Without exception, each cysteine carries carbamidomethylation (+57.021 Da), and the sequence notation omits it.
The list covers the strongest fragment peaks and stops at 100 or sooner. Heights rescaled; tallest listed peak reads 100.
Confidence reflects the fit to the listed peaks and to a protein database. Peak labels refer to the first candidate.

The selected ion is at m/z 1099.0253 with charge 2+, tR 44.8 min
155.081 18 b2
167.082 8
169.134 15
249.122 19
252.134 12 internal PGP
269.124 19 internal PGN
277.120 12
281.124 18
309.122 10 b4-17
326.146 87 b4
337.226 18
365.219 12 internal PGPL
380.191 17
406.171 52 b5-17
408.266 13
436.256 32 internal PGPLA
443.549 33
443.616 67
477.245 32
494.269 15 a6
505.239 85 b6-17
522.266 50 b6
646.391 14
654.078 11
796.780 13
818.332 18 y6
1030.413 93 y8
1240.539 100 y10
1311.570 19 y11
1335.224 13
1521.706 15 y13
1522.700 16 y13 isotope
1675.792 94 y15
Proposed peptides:
1) GPGNPVPGPLAPLPDYM(diox)SEEK, uncertain
Measured neutral mass: 2196.036 Da

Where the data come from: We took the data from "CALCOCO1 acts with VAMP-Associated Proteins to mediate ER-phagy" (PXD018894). Sampled organism(s): Homo sapiens. Sample details: strain: Flp-In T-REx HEK293; material: cell lysate; genotype: stable expression of EGFP-CALCOCO1; treatment: bait: EGFP-CALCOCO1; extract: GFP immunoprecipitate. Proteins were digested with trypsin. Acquisition details: instrument Q Exactive, fragmentation HCD.